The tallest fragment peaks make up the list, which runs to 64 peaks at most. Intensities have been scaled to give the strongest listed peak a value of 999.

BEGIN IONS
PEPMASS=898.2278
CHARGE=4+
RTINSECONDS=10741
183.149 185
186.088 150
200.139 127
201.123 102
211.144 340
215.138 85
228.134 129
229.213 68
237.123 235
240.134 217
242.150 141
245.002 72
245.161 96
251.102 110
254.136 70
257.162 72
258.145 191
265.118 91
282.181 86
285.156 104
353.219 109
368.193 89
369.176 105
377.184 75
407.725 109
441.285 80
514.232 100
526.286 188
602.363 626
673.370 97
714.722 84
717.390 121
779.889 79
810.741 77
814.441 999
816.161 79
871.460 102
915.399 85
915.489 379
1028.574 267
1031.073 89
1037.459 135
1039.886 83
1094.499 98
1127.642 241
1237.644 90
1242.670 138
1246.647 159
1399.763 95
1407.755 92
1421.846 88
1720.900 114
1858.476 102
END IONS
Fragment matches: 183.149 PL-CO internal | 186.088 QG internal | 200.139 a3 | 201.123 VT internal | 211.144 PL internal | 215.138 TI internal | 228.134 b3 | 237.123 TY-CO internal | 240.134 GVT-H2O internal | 242.150 IQ internal | 258.145 GVT internal | 265.118 TY internal | 285.156 QGV internal | 407.725 y8^2 | 441.285 y4-NH3 | 526.286 PLISD internal | 602.363 y6 | 717.390 y7 | 814.441 y8 | 915.489 y9 | 1028.574 y10 | 1127.642 y11 | 1237.644 y23-NH3^2 | 1242.670 y12 | 1407.755 y26^2
Putative peptide: GGIQGVTYPLISDINKTIAKDYDVLTPDGSVALR
Estimated confidence: 0.90
Precursor mass error: -6.1 ppm | Share of listed intensity explained: 67% | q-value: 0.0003 | Protein match: Thioredoxin peroxidase (CT1492, Q8KCD0) | Residues: 93-126

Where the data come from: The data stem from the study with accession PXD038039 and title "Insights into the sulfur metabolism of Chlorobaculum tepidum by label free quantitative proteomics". This sample is of Chlorobaculum tepidum TLS origin. Recorded for this sample: material: whole cell lysate; time: 40 hours post incubation. Enzyme: trypsin. Which fragmentation method? HCD.